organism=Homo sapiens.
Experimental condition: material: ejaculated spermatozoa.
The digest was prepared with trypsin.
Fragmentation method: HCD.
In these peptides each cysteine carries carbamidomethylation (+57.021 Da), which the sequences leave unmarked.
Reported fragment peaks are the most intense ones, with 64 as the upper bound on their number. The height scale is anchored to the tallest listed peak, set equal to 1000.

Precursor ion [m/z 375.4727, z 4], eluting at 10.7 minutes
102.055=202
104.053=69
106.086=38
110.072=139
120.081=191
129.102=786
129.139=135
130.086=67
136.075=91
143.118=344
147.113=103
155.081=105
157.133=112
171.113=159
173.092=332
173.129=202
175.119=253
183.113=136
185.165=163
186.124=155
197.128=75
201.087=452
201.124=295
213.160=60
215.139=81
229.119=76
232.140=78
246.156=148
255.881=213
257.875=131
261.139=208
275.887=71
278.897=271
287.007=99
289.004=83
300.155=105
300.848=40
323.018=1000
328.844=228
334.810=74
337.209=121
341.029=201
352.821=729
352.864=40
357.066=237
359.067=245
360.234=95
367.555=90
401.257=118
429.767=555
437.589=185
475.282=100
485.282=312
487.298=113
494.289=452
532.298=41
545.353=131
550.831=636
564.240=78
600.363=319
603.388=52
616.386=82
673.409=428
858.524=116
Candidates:
#1 VAEVLEGKGAGKKGR [99%]
PTMs: none
Calculated mass: 1497.8627 Da
Error: -0.7 ppm
Matched intensity: 35%
Species: Homo sapiens
Neutral mass: 1497.862 Da
Residues the ladder does not order: V1-A2, G11-K12
Explained peaks: y1 at 175.119 | y2 at 232.140 | y3 at 360.234 | y5 at 545.353 | y6 at 616.386 | y7 at 673.409 | y7^2 at 337.209 | y8^2 at 401.257 | y9 at 858.524 | y9^2 at 429.767 | y10^2 at 494.289 | y11^2 at 550.831 | y11^3 at 367.555 | y12^2 at 600.363 | b2 at 171.113 | b3 at 300.155 | y10-H2O^2 at 485.282 | a2 at 143.118 | immonium E at 102.055